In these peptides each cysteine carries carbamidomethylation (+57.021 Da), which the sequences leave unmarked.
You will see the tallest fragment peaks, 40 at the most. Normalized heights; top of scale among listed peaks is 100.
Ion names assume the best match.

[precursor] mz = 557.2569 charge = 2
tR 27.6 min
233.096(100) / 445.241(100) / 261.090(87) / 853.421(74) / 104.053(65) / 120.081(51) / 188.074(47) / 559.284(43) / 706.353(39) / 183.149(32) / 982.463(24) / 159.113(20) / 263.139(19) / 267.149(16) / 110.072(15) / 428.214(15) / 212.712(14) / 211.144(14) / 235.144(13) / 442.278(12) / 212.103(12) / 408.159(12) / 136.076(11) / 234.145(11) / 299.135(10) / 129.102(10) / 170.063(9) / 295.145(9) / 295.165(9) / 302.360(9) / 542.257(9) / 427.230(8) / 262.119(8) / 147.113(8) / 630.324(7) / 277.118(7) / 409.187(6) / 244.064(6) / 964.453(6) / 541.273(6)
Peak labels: Imm-M = 104.053, Imm-F = 120.081, y1-H2O = 129.102, y1 = 147.113, internal NP = 212.103, a2 = 233.096, y2 = 234.145, b2 = 261.090, internal FN = 262.119, internal FF-CO = 267.149, internal EF = 277.118, internal FF = 295.145, internal PNS = 299.135, b3 = 408.159, internal FFN = 409.187, y4-H2O = 427.230, y4-NH3 = 428.214, y4 = 445.241, y5-H2O = 541.273, y5-NH3 = 542.257, y5 = 559.284, y6 = 706.353, y7 = 853.421, y8-H2O = 964.453, y8 = 982.463
Plausible peptides:
* MEFFNPNSK (prob. 0.99)
Theoretical neutral mass: 1112.4961 Da
Explained intensity: 76%
Bond coverage: 7 of 8
Species: Legionella pneumophila
Precursor neutral mass: 1112.499 Da

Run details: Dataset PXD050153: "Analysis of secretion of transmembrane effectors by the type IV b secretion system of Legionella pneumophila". Source organism: Legionella pneumophila. The peptides result from digestion with trypsin. These are HCD spectra acquired on Q Exactive.